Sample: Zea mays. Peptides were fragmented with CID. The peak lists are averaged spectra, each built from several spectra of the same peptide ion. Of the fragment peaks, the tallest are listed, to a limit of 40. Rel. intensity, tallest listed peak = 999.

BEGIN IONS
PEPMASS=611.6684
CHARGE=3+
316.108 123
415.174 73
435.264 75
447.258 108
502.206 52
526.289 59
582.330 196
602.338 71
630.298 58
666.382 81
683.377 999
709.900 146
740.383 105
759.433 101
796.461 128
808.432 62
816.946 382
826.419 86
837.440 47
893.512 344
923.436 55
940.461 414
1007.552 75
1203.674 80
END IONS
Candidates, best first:
1. AEDVSKPVNPITFLFR	0.99
Chemical formula: C85H133N21O24
Monoisotopic mass: 1831.9832 Da
Explained intensity: 93%
Stretches of unproven order: A1-E2, P7-V8, L14-R16
Assignments:
* 316.108 = b(3)
* 415.174 = b(4)
* 435.264 = y(3)
* 447.258 = y(7)^2
* 502.206 = b(5)
* 582.330 = y(4)
* 602.338 = y(10)^2
* 630.298 = b(6)
* 666.382 = y(11)^2
* 683.377 = y(5)
* 709.900 = y(12)^2
* 759.433 = y(13)^2
* 796.461 = y(6)
* 816.946 = y(14)^2
* 826.419 = b(8)
* 893.512 = y(7)
* 923.436 = b(9)-NH3
* 940.461 = b(9)
* 1007.552 = y(8)
* 1203.674 = y(10)